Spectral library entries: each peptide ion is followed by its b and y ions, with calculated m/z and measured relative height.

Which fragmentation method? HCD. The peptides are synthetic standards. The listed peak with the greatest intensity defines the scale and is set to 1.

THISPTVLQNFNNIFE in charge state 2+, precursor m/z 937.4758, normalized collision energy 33
[148.060, 0.210] (y1)
[239.114, 1.000] (b2)
[295.129, 0.740] (y2)
[352.198, 0.730] (b3)
[425.245, 0.090] (b8++)
[439.230, 0.500] (b4)
[546.296, 0.090] (b10++)
[619.830, 0.190] (b11++)
[637.330, 0.160] (b6)
[676.852, 0.100] (b12++)
[733.873, 0.190] (b13++)
[736.399, 0.630] (b7)
[790.415, 0.150] (b14++)
[849.483, 0.460] (b8)
[977.541, 0.370] (b9)
[1091.584, 0.250] (b10)
[1238.653, 0.150] (b11)
[1352.696, 0.130] (b12)
[1466.739, 0.190] (b13)
[1579.823, 0.100] (b14)

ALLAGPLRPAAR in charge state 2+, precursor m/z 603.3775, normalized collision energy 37
[175.119, 0.730] (y1)
[185.128, 1.000] (b2)
[246.156, 0.030] (y2)
[298.213, 0.540] (b3)
[369.250, 0.050] (b4)
[390.746, 0.120] (y7++)
[414.246, 0.520] (y4)
[419.256, 0.200] (y8++)
[426.271, 0.030] (b5)
[454.775, 0.170] (y9++)
[511.317, 0.330] (y10++)
[523.324, 0.020] (b6)
[570.347, 0.010] (y5)
[780.484, 0.060] (y7)
[792.509, 0.150] (b8)
[837.505, 0.130] (y8)
[908.542, 0.140] (y9)
[960.599, 0.030] (b10)
[1021.627, 0.060] (y10)
[1031.636, 0.200] (b11)

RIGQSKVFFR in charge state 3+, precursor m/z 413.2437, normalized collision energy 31
[175.119, 0.230] (y1)
[270.192, 0.060] (b2)
[284.666, 0.020] (y4++)
[322.187, 0.170] (y2)
[327.214, 0.110] (b3)
[335.703, 0.030] (b6++)
[348.713, 0.040] (y5++)
[385.238, 0.230] (b7++)
[392.229, 0.040] (y6++)
[455.272, 0.350] (b4)
[458.772, 0.020] (b8++)
[469.256, 0.950] (y3)
[484.769, 0.020] (y8++)
[532.306, 0.010] (b9++)
[541.311, 0.050] (y9++)
[542.305, 0.380] (b5)
[568.324, 1.000] (y4)
[670.399, 0.210] (b6)
[696.419, 0.080] (y5)
[769.468, 0.010] (b7)
[783.451, 0.050] (y6)
[968.531, 0.010] (y8)

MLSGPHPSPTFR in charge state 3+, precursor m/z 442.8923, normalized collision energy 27
[175.119, 0.040] (y1)
[245.132, 0.070] (b2)
[352.690, 0.040] (y6++)
[421.219, 0.040] (y7++)
[469.746, 0.040] (y8++)
[498.257, 0.090] (y9++)
[520.288, 0.080] (y4)
[541.773, 1.000] (y10++)
[598.315, 0.490] (y11++)
[607.320, 0.060] (y5)
[704.373, 0.420] (y6)
[841.432, 0.030] (y7)

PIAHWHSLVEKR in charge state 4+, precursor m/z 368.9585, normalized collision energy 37
[175.119, 0.990] (y1)
[210.124, 0.020] (b4++)
[211.144, 0.190] (b2)
[266.166, 0.030] (y4++)
[282.181, 0.100] (b3)
[303.214, 1.000] (y2)
[322.708, 0.020] (y5++)
[366.224, 0.010] (y6++)
[371.693, 0.180] (b6++)
[397.884, 0.020] (y9+++)
[415.209, 0.160] (b7++)
[419.240, 0.130] (b4)
[432.257, 0.660] (y3)
[434.754, 0.090] (y7++)
[527.793, 0.030] (y8++)
[531.325, 0.480] (y4)
[596.323, 0.020] (y9++)
[605.319, 0.070] (b5)
[644.409, 0.190] (y5)
[731.441, 0.410] (y6)
[829.410, 0.010] (b7)
[868.500, 0.170] (y7)
[1054.579, 0.080] (y8)

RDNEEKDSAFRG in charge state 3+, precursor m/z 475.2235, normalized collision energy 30
[272.135, 0.080] (b2)
[379.209, 0.150] (y3)
[386.178, 0.140] (b3)
[386.683, 0.020] (b6++)
[390.704, 0.130] (y7++)
[444.196, 0.350] (b7++)
[450.246, 0.200] (y4)
[455.225, 0.090] (y8++)
[487.712, 0.080] (b8++)
[515.221, 0.570] (b4)
[537.278, 0.640] (y5)
[576.768, 0.040] (y10++)
[634.281, 0.070] (y11++)
[644.263, 0.680] (b5)
[652.305, 1.000] (y6)
[772.358, 0.070] (b6)
[780.400, 0.130] (y7)
[909.442, 0.020] (y8)

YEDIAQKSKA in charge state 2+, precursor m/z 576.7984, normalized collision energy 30
[218.150, 0.120] (y2)
[293.113, 0.720] (b2)
[305.182, 0.150] (y3)
[373.232, 0.060] (y7++)
[408.140, 0.930] (b3)
[430.745, 0.150] (y8++)
[433.277, 0.220] (y4)
[495.267, 0.260] (y9++)
[521.224, 0.040] (b4)
[532.275, 0.090] (b9++)
[561.336, 0.200] (y5)
[592.261, 0.060] (b5)
[632.373, 0.800] (y6)
[720.320, 0.050] (b6)
[745.457, 0.270] (y7)
[860.484, 1.000] (y8)
[935.447, 0.140] (b8)
[989.526, 0.210] (y9)

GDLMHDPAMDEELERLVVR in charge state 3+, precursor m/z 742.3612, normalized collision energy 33
[175.119, 0.090] (y1)
[286.140, 0.170] (b3)
[321.724, 0.030] (y5++)
[442.787, 0.030] (y7++)
[486.340, 0.020] (y4)
[507.309, 0.040] (y8++)
[554.239, 0.050] (b5)
[571.830, 0.130] (y9++)
[642.441, 0.010] (y5)
[669.266, 0.110] (b6)
[671.258, 0.010] (b12++)
[694.864, 0.010] (y11++)
[730.382, 0.020] (y12++)
[778.909, 1.000] (y13++)
[836.422, 0.220] (y14++)
[904.952, 0.180] (y15++)
[970.472, 0.040] (y16++)